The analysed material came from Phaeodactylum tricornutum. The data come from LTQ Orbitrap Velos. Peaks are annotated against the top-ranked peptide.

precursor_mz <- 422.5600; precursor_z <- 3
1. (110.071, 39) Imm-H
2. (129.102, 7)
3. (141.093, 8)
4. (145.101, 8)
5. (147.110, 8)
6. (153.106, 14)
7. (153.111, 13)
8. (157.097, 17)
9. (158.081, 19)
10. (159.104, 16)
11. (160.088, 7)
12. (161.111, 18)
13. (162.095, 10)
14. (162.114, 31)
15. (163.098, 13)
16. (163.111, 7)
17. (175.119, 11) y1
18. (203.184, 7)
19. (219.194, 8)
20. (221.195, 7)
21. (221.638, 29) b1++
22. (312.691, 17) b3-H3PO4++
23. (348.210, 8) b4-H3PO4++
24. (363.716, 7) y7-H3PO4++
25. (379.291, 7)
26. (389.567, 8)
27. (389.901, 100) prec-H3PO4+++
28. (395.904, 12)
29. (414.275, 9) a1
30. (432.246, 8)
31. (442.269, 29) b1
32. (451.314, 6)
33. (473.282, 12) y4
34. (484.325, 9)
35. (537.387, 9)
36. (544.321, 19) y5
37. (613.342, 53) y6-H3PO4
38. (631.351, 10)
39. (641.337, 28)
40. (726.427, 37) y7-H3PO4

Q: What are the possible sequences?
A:
  (itraq8)-HLS(ph)AANIR [firm, 99%]

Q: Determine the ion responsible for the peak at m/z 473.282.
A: For m/z 473.282, the assignment is y4: the last 4 residues (ANIR), charge 1+.

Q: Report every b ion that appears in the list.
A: b1.